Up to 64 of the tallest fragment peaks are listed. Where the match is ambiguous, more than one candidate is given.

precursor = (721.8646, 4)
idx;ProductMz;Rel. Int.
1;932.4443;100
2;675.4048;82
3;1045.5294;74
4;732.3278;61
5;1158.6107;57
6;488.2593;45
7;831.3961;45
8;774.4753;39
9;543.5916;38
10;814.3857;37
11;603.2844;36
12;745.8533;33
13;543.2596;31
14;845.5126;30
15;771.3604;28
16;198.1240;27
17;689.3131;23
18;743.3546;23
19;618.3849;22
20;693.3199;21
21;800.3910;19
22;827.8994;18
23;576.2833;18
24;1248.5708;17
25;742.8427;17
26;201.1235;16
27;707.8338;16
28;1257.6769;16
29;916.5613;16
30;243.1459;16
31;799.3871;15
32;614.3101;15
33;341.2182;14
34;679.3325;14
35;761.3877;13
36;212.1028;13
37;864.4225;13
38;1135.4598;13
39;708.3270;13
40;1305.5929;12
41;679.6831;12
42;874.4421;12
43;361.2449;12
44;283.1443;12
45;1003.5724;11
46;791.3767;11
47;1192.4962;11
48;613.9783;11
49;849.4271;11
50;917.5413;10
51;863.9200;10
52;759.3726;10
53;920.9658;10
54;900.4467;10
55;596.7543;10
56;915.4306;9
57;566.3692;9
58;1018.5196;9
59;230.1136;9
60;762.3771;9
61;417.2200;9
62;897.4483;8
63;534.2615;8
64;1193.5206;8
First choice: GK[+57.0215]PNWEHLNEDLHVLITVEDAQNR
Estimated confidence: long shot, 25%
Close rivals: [+57.0215]-GKPNWEHLNEDLHVLITVEDAQNR (long shot, 10%); GKPNWEH[+57.0215]LNEDLHVLITVEDAQNR (long shot, 10%); GKPNWEHLNE[+57.0215]DLHVLITVEDAQNR (long shot, 5%)
Positional isomers that this scan does not fully resolve.
Precursor neutral mass: 2883.429 Da
Fragment matches for the first candidate: y8 = 932.4443, y9 = 1045.5294, y6 = 732.3278, y10 = 1158.6107, y4 = 488.2593, y7 = 831.3961, b13^3 13C = 543.5916, b13^2 = 814.3857, y5 = 603.2844, b12^2 = 745.8533, b13^3 = 543.2596, b11^2 = 689.3131, b14^3 = 576.2833, int(TV) = 201.1235, y11 = 1257.6769, b2 = 243.1459, b15^3 13C = 614.3101, b19^3 = 761.3877, int(PN) = 212.1028, b14^2 13C = 864.4225, b15^3 = 613.9783, b14^2 = 863.9200, b17-H2O^2 = 1018.5196, y3 = 417.2200

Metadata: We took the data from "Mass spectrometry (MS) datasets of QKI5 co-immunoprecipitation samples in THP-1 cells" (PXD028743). The biological source of the sample is Homo sapiens. Experimental condition: strain: THP-1; material: nuclear lysate; treatment: anti-QKI5 immunoprecipitation. The enzyme used for digestion was trypsin. Instrument: Q Exactive (fragmentation by HCD).